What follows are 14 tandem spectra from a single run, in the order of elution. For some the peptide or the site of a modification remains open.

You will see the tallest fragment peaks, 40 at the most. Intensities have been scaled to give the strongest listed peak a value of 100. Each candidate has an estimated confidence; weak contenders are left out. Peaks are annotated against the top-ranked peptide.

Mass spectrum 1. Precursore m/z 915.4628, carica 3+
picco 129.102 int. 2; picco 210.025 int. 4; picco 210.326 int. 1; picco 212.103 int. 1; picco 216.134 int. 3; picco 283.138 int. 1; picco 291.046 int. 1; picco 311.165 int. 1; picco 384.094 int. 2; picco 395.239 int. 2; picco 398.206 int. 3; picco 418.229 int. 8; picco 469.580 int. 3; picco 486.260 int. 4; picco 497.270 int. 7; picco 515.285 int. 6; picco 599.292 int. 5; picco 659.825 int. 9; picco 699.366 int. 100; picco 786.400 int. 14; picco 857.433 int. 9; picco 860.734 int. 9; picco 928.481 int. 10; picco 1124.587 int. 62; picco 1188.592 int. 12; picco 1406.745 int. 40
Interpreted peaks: 699.366 y7 | 1124.587 y12 | 1406.745 y15 | 786.400 y8 | 928.481 y10 | 857.433 y9 | 659.825 b12-H2O²⁺ | 418.229 y4 | 497.270 b5-H2O | 515.285 b5 | 216.134 y2-H2O | 398.206 b4-H2O | 129.102 y1-H2O | 212.103 internal PN | 283.138 internal PNA
Ranked matches:
* EASKVLEEQGHQPNAPVAASPPSPSSK at M+2, probability 0.90
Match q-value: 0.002

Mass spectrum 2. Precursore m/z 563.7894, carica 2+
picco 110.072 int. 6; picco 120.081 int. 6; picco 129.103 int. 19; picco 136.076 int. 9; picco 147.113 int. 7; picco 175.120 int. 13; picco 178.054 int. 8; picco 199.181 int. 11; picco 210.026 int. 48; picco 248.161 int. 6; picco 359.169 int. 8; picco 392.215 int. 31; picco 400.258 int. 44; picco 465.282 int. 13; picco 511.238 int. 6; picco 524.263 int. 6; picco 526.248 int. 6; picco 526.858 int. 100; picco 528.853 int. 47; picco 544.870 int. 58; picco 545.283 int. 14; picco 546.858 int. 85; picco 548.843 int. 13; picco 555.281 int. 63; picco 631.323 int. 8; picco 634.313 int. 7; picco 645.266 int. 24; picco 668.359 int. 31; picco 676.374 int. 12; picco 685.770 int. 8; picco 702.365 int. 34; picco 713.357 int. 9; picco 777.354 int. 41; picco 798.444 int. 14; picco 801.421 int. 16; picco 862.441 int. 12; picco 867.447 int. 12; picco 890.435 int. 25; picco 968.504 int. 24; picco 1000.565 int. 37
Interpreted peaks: 555.281 y5 | 392.215 y4 | 668.359 y6 | 129.103 y1-H2O | 136.076 immonium Y | 147.113 y1 | 248.161 y2
Ranked matches:
* QDTLLYGSTK at M+1, probability 0.70
* Q[Deamidated]DTLLYGSTK, probability 0.20
Deamidation and a 13C precursor both add about 1 Da.

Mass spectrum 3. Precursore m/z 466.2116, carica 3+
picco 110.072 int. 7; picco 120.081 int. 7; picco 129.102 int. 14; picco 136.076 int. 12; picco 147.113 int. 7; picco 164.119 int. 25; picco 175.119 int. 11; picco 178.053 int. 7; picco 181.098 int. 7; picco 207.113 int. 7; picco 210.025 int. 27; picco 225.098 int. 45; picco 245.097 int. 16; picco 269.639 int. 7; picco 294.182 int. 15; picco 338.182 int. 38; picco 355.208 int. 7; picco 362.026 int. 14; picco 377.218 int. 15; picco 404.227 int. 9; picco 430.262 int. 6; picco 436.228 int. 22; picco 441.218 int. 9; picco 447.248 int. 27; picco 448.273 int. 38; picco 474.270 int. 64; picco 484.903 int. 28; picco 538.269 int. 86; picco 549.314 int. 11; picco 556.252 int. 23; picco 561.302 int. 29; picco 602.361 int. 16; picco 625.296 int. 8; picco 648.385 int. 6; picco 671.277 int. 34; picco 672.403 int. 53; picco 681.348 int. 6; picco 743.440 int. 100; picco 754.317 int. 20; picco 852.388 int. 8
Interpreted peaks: 538.269 y4 | 474.270 y4-CH4SO | 225.098 b2 | 338.182 b3 | 671.277 b5 | 561.302 y5-CH4SO | 556.252 b4 | 754.317 b6-H2O | 294.182 y2 | 377.218 y3-CH4SO | 129.102 y1-H2O | 441.218 y3 | 625.296 y5 | 269.639 y4²⁺ | 120.081 immonium F | 147.113 y1 | 110.072 immonium H
Ranked matches:
* SHIW[Dioxidation]DTSPM[Oxidation]FK, probability 0.90
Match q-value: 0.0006

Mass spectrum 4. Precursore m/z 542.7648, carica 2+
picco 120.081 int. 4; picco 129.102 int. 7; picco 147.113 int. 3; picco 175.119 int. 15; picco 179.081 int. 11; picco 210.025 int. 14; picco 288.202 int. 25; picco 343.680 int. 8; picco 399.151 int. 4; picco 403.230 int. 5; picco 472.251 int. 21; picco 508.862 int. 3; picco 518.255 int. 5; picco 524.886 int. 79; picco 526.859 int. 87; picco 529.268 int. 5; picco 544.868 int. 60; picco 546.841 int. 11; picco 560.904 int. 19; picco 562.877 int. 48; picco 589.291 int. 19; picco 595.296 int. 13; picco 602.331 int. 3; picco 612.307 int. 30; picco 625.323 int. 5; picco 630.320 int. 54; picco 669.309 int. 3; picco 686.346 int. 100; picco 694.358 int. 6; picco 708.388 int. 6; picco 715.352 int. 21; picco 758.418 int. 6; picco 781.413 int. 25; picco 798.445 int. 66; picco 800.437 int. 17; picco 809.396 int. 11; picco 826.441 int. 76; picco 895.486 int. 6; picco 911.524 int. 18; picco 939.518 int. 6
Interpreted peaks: 288.202 y2 | 175.119 y1 | 595.296 y4 | 809.396 y6 | 694.358 y5 | 120.081 immonium F
Ranked matches:
* AGFDVRC[Trioxidation]IR, probability 0.40

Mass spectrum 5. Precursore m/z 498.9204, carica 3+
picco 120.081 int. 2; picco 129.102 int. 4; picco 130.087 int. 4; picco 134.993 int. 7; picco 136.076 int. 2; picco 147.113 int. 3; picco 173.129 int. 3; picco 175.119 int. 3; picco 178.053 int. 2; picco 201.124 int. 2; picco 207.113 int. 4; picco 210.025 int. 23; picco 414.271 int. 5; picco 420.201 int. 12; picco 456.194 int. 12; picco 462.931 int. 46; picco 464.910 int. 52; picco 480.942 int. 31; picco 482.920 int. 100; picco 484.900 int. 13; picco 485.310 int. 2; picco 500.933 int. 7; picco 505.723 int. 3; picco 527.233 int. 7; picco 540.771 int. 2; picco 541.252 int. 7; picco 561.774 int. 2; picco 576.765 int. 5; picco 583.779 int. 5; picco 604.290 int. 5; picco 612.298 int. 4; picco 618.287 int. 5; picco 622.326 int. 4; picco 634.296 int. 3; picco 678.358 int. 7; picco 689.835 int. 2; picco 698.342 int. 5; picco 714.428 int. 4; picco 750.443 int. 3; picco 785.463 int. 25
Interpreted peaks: 698.342 y14²⁺ | 414.271 y4 | 129.102 y1-H2O | 612.298 y12²⁺ | 130.087 y1-NH3 | 147.113 y1 | 173.129 a2 | 485.310 y5 | 689.835 y14-NH3²⁺ | 201.124 b2 | 561.774 y11²⁺
Ranked matches:
* VTATASINDVAPGIK + a calcium ion in place of two protons (+37.947 Da) (site open), probability 0.40

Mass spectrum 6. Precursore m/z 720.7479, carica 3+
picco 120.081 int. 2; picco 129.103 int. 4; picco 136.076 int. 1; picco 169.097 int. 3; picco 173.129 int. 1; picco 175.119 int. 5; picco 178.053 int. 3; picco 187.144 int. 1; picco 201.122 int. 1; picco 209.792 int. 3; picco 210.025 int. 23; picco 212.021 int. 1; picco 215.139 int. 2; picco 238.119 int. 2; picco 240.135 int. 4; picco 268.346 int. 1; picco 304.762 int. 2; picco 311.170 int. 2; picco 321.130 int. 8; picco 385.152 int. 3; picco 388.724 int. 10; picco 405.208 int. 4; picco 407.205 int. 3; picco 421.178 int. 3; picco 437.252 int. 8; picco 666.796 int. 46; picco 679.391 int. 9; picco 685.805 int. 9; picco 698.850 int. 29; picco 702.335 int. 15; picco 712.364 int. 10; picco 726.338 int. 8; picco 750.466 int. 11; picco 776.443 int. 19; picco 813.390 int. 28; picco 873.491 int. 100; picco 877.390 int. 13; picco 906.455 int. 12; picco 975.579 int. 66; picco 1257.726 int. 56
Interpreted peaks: 873.491 y9 | 975.579 b10 | 776.443 y8 | 750.466 b7 | 388.724 y8²⁺ | 679.391 y7 | 437.252 y9²⁺ | 175.119 y1 | 240.135 internal APA | 169.097 internal PA | 311.170 internal APAA
Ranked matches:
* AQLRLPAPGAPAAAPPPAPAPAR at M+2, probability 0.90
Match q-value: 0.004

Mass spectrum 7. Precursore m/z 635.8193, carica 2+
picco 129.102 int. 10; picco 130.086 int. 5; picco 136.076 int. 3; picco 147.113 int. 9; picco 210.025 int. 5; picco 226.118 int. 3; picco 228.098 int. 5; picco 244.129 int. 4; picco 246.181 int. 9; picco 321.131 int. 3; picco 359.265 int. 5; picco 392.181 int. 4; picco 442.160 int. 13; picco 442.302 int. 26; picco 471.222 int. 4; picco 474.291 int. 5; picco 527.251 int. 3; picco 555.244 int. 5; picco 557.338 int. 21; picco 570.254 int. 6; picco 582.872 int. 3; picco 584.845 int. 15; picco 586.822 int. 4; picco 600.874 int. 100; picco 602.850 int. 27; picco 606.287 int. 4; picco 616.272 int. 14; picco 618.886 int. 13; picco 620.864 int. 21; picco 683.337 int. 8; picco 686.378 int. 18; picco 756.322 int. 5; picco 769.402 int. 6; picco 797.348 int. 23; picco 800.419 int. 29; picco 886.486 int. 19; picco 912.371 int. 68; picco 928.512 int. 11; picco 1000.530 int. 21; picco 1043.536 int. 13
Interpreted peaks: 912.371 b8 | 800.419 y6 | 797.348 b7 | 616.272 b6-H2O | 442.160 internal YYD | 1043.536 y8 | 928.512 y7 | 129.102 y1-H2O | 147.113 y1 | 246.181 y2 | 570.254 internal DKYY | 130.086 y1-NH3 | 228.098 b3 | 555.244 internal YYDL | 359.265 y3 | 474.291 y4 | 392.181 internal YDL | 471.222 b5 | 136.076 immonium Y
Ranked matches:
* [Formyl]-GAADKYYDLVK, probability 0.85
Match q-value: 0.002

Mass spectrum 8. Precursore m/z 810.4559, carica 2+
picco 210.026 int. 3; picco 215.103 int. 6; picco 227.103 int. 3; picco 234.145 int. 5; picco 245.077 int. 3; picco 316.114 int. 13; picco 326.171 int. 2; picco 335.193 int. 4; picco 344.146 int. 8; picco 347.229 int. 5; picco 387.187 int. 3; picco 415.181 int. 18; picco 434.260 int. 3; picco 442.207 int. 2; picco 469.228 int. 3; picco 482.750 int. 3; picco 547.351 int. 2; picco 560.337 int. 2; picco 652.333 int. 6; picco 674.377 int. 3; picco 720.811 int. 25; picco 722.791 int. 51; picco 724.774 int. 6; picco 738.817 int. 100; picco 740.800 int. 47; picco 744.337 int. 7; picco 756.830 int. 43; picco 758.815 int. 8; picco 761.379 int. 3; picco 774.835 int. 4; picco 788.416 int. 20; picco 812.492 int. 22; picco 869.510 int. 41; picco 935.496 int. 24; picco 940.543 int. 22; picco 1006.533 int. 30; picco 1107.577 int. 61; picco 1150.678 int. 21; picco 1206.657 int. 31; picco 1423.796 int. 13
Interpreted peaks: 869.510 y9 | 940.543 y10 | 812.492 y8 | 1150.678 y12 | 1423.796 y15 | 234.145 y2 | 335.193 y3 | 434.260 y4 | 547.351 y5 | 326.171 b3
Ranked matches:
* VPESGPLAGPPALVTSK, probability 0.99
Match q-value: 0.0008

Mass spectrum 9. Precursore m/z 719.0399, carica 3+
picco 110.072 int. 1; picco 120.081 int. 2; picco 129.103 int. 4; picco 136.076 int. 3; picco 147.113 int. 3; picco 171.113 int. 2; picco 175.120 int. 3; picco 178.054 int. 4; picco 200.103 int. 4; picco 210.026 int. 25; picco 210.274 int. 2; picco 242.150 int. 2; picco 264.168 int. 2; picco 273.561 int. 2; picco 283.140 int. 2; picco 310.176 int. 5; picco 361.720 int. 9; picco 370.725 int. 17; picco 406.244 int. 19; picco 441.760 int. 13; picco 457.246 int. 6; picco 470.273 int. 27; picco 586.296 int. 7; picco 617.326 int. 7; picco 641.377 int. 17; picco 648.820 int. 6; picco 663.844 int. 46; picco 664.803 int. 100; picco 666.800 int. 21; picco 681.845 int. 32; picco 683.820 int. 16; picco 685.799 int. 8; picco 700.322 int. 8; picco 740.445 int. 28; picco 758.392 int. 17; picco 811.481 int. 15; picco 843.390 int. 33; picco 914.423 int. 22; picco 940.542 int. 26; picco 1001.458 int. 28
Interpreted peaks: 843.390 y7 | 740.445 b8 | 1001.458 y9 | 470.273 b11²⁺ | 914.423 y8 | 406.244 b9²⁺ | 641.377 b7 | 370.725 b8²⁺ | 811.481 b9 | 441.760 b10²⁺ | 361.720 b8-H2O²⁺ | 457.246 y3 | 310.176 y2 | 200.103 internal AAG | 129.103 y1-H2O | 136.076 immonium Y | 147.113 y1 | 120.081 immonium F | 242.150 internal LAG | 171.113 internal VA
Ranked matches:
* RAALAGTVAAGAAASAGAEEFYK at M+2, probability 0.99
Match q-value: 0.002

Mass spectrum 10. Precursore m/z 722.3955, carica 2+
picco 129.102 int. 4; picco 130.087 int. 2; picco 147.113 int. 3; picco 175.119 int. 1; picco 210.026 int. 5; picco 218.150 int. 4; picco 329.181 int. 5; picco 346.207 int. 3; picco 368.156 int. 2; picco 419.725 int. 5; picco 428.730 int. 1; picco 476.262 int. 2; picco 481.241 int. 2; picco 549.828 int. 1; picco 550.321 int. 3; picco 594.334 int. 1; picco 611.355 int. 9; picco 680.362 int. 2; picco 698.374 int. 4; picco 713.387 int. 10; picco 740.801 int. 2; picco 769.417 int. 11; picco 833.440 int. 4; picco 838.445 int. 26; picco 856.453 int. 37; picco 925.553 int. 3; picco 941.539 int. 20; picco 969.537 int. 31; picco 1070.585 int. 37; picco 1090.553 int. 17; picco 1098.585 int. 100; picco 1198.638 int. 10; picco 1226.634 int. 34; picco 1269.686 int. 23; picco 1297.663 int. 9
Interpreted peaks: 1098.585 b10 | 856.453 b8 | 1070.585 a10 | 1226.634 b11 | 969.537 b9 | 838.445 b8-H2O | 1269.686 a12 | 941.539 a9 | 769.417 b7 | 1198.638 a11 | 713.387 prec-H2O²⁺ | 611.355 b5 | 1297.663 b12 | 329.181 y3-NH3 | 419.725 b8-H2O²⁺ | 833.440 y8 | 698.374 b6 | 218.150 y2 | 129.102 y1-H2O | 147.113 y1 | 346.207 y3 | 481.241 b4-NH3 | 130.087 y1-NH3 | 680.362 b6-H2O | 476.262 b9-H2O²⁺ | 368.156 b3-NH3 | 594.334 b5-NH3 | 428.730 b8²⁺
Ranked matches:
* [Formyl]-ARELLSASLEQAK, probability 0.80

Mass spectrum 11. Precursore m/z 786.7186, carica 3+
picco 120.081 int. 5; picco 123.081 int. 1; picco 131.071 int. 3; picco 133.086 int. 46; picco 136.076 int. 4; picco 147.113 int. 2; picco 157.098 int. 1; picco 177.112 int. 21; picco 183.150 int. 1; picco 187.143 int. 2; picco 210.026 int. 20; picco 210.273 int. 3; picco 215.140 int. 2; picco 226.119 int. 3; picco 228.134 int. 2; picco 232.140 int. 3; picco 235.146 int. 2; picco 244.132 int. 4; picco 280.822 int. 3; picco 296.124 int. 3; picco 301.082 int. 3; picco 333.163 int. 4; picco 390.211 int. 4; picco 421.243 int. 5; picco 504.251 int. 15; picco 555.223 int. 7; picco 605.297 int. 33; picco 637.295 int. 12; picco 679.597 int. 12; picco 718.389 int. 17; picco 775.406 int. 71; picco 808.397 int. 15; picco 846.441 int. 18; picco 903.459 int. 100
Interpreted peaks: 903.459 y10 | 775.406 y8 | 605.297 y6 | 846.441 y9 | 718.389 y7 | 504.251 y5 | 120.081 immonium F | 244.132 b3 | 136.076 immonium Y | 390.211 y4 | 232.140 y2 | 226.119 b3-H2O | 215.140 internal LT | 228.134 internal VQ | 187.143 internal LT-CO
Ranked matches:
* AATYVQGGESTFELGAGLTNASGR at M+1, probability 0.90
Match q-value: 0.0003

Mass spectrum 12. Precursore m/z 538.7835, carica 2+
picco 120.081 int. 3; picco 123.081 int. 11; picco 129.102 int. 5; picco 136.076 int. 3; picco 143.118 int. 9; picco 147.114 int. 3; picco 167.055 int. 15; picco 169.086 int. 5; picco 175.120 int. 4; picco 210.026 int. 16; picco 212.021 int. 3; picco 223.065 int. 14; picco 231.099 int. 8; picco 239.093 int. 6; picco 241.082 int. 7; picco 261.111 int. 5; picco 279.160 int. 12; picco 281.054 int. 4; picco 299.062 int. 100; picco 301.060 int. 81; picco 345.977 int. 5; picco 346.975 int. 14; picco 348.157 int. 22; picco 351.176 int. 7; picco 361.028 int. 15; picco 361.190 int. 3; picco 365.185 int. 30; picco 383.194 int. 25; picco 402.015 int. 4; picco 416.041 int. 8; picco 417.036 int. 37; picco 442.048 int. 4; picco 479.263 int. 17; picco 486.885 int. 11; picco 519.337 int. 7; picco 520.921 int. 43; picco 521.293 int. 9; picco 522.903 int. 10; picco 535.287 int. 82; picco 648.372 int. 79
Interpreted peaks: 535.287 y4 | 648.372 y5 | 365.185 y2 | 348.157 y2-NH3 | 231.099 a2 | 241.082 b2-H2O | 129.102 y1-H2O | 147.114 y1
Ranked matches:
* EEGILGLW[Dioxidation]K, probability 0.90
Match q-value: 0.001

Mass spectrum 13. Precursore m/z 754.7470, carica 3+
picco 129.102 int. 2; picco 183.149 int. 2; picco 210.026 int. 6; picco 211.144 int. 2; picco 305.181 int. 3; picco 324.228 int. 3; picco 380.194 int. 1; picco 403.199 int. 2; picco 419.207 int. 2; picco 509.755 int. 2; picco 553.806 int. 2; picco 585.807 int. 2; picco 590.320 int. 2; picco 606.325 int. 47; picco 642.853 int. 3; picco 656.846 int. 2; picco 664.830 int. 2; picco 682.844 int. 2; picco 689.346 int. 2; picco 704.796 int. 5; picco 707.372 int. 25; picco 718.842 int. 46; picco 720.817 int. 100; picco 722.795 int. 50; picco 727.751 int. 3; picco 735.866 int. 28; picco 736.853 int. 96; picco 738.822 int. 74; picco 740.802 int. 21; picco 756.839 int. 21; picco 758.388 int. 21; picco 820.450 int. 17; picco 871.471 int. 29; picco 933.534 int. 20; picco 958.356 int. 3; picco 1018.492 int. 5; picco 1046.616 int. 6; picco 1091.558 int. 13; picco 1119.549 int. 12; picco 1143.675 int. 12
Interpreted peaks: 606.325 y6 | 871.471 b7 | 707.372 y7 | 758.388 b6 | 933.534 y9 | 820.450 y8 | 1091.558 a9 | 1143.675 y11 | 1119.549 b9 | 1046.616 y10 | 1018.492 b8 | 305.181 y3 | 324.228 internal PLL | 656.846 b11-NH3²⁺ | 509.755 b8²⁺ | 129.102 y1-H2O | 419.207 b3 | 403.199 internal TPGF
Ranked matches:
* VM[Dioxidation]RPLELM[Oxidation]TPLLITPGFTGK, probability 0.85
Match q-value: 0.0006

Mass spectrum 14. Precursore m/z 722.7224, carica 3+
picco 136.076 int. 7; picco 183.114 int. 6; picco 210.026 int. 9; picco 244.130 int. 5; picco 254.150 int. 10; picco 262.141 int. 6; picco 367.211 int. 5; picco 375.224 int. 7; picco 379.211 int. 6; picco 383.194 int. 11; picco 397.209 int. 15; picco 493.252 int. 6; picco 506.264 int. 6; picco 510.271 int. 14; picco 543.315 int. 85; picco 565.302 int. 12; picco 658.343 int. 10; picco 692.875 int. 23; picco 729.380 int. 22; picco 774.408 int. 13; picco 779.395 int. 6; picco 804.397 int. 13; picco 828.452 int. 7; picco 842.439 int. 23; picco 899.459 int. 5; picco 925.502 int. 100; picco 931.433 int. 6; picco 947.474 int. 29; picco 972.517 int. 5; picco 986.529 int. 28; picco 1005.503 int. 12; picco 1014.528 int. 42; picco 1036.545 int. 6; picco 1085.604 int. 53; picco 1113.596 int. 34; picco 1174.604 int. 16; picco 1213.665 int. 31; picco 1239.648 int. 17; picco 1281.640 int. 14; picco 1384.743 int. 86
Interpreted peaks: no ion series assigned
Ranked matches: no reliable match

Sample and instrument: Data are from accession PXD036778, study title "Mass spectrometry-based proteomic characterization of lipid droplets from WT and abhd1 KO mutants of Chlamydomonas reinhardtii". This sample is of Chlamydomonas reinhardtii origin. Lipid droplets isolated by sucrose gradient flotation from French-press lysed N-starved cells, detergent and salt washed, trypsin digested, nanoLC-MS/MS on Q Exactive HF, label-free. Sample details: material: isolated lipid droplets; treatment: nitrogen starvation; genotype: wild type. enzyme=trypsin. Spectra were acquired on Q Exactive HF.